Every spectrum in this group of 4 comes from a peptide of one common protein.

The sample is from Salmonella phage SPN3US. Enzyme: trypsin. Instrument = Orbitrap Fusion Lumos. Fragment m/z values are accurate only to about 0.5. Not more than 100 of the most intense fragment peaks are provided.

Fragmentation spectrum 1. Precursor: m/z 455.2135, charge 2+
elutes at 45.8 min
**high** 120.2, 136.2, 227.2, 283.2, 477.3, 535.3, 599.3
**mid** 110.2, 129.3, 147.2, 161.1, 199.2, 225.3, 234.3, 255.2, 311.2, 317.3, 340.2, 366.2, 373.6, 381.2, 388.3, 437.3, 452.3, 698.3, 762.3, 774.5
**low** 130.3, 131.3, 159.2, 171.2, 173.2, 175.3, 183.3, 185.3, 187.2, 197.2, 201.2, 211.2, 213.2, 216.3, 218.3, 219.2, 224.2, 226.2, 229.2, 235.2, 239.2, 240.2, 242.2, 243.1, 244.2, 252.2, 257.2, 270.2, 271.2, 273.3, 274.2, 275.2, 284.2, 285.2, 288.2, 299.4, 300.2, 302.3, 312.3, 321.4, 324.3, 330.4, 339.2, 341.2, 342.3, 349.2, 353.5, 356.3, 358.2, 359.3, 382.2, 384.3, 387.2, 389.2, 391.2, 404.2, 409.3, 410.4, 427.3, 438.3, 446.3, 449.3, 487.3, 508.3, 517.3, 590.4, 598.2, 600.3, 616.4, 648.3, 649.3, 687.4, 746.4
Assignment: FYFAM[+15.9949]SK (confidence 99%)
Fragment ions:
- y1-H2O, 129.3
- imm Y, 136.2
- y1, 147.2
- y2, 234.3
- a2, 283.2
- b2, 311.2
- y3, 381.2
- y3 isotope, 382.2
- y4, 452.3
- y5, 599.3
- y5 isotope, 600.3
- y6, 762.3

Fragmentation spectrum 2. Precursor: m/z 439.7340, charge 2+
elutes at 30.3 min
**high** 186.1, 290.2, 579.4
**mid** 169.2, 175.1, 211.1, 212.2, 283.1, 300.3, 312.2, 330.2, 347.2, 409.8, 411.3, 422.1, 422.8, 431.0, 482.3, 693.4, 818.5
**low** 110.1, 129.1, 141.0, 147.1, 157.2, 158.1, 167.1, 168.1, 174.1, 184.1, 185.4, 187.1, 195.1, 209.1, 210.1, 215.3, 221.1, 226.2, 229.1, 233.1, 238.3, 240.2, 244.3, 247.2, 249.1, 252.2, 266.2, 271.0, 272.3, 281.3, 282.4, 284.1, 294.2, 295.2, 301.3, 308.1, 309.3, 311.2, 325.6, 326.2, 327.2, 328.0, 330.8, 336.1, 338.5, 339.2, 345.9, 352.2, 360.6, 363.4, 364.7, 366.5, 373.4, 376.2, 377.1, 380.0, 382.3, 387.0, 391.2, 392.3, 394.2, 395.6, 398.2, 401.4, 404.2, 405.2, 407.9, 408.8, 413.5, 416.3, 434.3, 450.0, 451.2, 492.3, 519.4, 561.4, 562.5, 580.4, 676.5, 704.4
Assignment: ANNPAVHR (confidence 99%)
Fragment ions:
- imm H, 110.1
- y1-H2O, 157.2
- b2-NH3, 169.2
- y1, 175.1
- b2, 186.1
- b3-NH3, 283.1
- y5^2, 290.2
- y2-H2O, 294.2
- y2-NH3, 295.2
- b3, 300.3
- y2, 312.2
- y6^2, 347.2
- y3-NH3, 394.2
- y3, 411.3
- precursor-H2O^2, 431.0
- b5-NH3, 451.2
- y4, 482.3
- y5, 579.4
- y5 isotope, 580.4
- y6, 693.4
- b7, 704.4

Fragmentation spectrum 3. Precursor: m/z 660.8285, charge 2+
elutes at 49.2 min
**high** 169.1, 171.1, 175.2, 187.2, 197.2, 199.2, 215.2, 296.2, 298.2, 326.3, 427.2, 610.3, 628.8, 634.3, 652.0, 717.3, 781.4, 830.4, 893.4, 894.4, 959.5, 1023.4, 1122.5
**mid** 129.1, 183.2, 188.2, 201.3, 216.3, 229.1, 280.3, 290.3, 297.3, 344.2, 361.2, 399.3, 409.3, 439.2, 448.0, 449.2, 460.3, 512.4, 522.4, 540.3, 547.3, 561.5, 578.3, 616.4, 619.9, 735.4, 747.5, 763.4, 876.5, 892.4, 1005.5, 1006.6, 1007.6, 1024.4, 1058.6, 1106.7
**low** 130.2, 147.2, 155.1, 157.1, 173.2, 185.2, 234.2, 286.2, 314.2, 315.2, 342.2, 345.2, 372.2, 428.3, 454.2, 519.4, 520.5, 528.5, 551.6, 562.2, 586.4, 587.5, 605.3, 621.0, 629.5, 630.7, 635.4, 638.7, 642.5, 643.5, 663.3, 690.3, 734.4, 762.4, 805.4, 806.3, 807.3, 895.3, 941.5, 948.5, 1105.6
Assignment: TPVELM[+15.9949]SSVADR (confidence 99%)
Fragment ions:
- y1-H2O, 157.1
- a2, 171.1
- y1, 175.2
- b2, 199.2
- b3-H2O, 280.3
- y2, 290.3
- b3, 298.2
- y3, 361.2
- a4, 399.3
- b4-H2O, 409.3
- b4, 427.2
- b4 isotope, 428.3
- y8^2, 448.0
- y4, 460.3
- y9^2 or a5, 512.4
- b5-H2O, 522.4
- b5, 540.3
- y5, 547.3
- y11^2, 610.3
- y6, 634.3
- y6 isotope, 635.4
- precursor-H2O^2, 652.0
- y7, 781.4
- y8, 894.4
- y8 isotope, 895.3
- y9-H2O, 1005.5
- y9-H2O isotope, 1006.6
- y9, 1023.4
- y9 isotope, 1024.4
- y10-NH3, 1105.6
- y10, 1122.5

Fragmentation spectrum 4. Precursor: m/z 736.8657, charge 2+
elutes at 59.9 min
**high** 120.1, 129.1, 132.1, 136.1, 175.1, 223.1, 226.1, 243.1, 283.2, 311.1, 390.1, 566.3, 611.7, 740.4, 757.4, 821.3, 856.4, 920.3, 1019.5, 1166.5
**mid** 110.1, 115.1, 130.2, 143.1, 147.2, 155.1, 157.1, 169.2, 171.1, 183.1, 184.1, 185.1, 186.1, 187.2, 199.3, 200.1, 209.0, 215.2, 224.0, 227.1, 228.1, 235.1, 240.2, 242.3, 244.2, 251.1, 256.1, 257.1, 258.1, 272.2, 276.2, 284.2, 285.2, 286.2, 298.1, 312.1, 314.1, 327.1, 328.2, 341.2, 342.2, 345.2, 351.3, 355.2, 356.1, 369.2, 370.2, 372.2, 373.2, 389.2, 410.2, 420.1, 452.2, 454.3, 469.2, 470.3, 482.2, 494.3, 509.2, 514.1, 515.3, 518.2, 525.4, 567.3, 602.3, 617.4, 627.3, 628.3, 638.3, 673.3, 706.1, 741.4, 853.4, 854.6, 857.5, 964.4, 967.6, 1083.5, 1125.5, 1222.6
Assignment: NQFYVGM[+15.9949]VETLR (confidence 99%)
Fragment ions:
- imm F, 120.1
- imm Y, 136.1
- y1-H2O, 157.1
- y1, 175.1
- a2, 215.2
- b2-NH3, 226.1
- b2, 243.1
- b3-H2O or y3-NH3, 372.2
- b3-NH3, 373.2
- y3, 389.2
- b3, 390.1
- y4, 518.2
- y5, 617.4
- y7, 821.3
- b7, 856.4
- b7 isotope, 857.5
- y8, 920.3
- y9, 1083.5

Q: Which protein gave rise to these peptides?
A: DNA-directed RNA polymerase (SPN3US_0034, G5DEC7).

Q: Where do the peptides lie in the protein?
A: TPVELMSSVADR (3-14), FYFAMSK (353-359), NQFYVGMVETLR (608-619), ANNPAVHR (684-691).

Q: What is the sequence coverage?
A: They cover 39 of 745 residues (5%).